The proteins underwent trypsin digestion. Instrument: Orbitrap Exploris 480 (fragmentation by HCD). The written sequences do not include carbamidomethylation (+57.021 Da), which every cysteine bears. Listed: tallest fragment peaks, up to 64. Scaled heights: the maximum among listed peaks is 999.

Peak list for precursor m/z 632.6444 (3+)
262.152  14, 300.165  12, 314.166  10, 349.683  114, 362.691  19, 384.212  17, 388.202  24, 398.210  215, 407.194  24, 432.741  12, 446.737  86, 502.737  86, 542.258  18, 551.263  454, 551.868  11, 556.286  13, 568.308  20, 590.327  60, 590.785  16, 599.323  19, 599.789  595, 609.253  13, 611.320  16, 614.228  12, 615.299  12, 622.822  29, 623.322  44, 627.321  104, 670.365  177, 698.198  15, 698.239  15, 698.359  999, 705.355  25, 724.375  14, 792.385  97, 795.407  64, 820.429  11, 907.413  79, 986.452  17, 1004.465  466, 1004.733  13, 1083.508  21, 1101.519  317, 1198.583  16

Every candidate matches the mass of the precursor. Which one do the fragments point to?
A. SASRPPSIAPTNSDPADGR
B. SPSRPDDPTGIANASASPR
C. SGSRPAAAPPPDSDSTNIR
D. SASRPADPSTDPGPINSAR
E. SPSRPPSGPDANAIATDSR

C, SGSRPAAAPPPDSDSTNIR.

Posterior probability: 0.99
Interpreted peaks: y5 (590.327), y6 +D (705.355), y7 +S (792.385), y8 +D (907.413), y9 +P (1004.465), y9++ (502.737), y10 +P (1101.519), y10++ (551.263), y11++ +P (599.789), b6 (556.286), b7 +A (627.321), b7++ (314.166), b8 +A (698.359), b8++ (349.683), b9 +P (795.407), b9++ (398.210), b10++ +P (446.737), y9-H2O (986.452), y10-H2O (1083.508), y10-H2O++ (542.258), y11-H2O++ (590.785), a7 (599.323), a8 (670.365), int PPPD (407.194), int PPPDSD (609.253)